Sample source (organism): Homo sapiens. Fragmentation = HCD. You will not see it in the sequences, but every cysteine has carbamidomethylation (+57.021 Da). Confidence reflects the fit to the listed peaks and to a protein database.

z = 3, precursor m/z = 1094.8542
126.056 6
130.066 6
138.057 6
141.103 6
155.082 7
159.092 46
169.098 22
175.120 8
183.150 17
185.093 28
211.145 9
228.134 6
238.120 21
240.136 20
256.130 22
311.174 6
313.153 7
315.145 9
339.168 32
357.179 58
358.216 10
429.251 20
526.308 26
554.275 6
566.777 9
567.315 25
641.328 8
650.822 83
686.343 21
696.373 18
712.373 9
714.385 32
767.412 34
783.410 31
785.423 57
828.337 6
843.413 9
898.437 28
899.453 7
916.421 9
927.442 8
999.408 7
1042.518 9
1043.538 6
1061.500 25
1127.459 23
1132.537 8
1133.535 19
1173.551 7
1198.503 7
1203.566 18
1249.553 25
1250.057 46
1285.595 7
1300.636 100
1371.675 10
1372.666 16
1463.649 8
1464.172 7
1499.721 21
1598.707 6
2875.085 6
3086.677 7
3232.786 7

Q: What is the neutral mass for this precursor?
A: Taking the proton mass 1.00728 off the m/z and then multiplying by 3 gives 3281.541 Da.

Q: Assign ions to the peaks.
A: 175.120 is y1 | 526.308 is y4 | 641.328 is y5 | 712.373 is y6 | 783.410 is y7 | 898.437 is y8 | 1061.500 is y9 | 1132.537 is y10 | 566.777 is y10^2 | 1203.566 is y11 | 1300.636 is y12 | 650.822 is y12^2 | 1371.675 is y13 | 686.343 is y13^2 | 1499.721 is y15 | 843.413 is y16^2 | 927.442 is y18^2 | 1249.553 is y24^2 | 185.093 is b2 | 256.130 is b3 | 357.179 is b4 | 567.315 is b6 | 714.385 is b7 | 785.423 is b8 | 238.120 is b3-18 | 339.168 is b4-18 | 696.373 is b7-18 | 767.412 is b8-18 | 228.134 is a3 | 141.103 is internal AP-28 | 155.082 is internal PG | 169.098 is internal AP | 183.150 is internal PI-28 | 211.145 is internal PI | 240.136 is internal AAP | 311.174 is internal AAPA | 315.145 is internal AWG | 358.216 is internal PIF | 429.251 is internal PIFA | 554.275 is internal PAWGAA | 159.092 is W immonium | 1250.057 is y24^2 M+1

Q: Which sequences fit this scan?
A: PSATPIFAPGENCSPAWGAAPAAYDAADTHLR (secure)

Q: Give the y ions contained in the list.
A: y1, y4, y5, y6, y7, y8, y9, y10, y11, y12, y13, y15, y16, y18 and y24.

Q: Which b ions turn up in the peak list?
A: b2, b3, b4, b6, b7 and b8.